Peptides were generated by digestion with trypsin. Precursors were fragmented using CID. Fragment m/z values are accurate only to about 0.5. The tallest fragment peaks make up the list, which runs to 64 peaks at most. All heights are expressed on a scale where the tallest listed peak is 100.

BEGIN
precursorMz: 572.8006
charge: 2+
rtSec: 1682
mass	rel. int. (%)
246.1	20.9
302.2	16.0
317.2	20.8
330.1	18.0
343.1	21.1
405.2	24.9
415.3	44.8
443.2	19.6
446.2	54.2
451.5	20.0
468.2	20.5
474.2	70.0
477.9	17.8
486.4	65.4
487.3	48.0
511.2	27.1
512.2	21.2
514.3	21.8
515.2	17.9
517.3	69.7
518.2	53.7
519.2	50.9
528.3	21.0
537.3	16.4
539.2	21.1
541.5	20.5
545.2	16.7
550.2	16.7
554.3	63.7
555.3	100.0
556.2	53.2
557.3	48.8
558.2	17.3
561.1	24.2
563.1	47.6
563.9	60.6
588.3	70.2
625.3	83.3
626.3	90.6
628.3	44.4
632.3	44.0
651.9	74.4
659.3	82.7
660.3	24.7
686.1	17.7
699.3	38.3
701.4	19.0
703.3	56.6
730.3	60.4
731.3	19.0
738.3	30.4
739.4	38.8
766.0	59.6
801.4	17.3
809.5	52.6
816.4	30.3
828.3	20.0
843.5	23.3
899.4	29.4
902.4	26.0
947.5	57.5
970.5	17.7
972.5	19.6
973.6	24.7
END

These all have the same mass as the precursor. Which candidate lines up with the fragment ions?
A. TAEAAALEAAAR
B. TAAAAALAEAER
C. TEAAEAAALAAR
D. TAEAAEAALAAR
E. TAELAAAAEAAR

Answer: E
For the b and y ions, the match counts are 13 for A, 5 for B, 7 for C, 10 for D and 19 for E.

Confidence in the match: confident, 99%
Fragment annotation:
246.1: y2
302.2: b3
317.2: y3
330.1: y7^2+
415.3: b4
446.2: y4
468.2: b5-H2O
486.4: b5
517.3: y5
539.2: b6-H2O
563.9: precursor-H2O^2+
588.3: y6
628.3: b7
659.3: y7
660.3: y7 iso1
699.3: b8
730.3: y8
731.3: y8 iso1
828.3: b9
843.5: y9
899.4: b10
970.5: b11
972.5: y10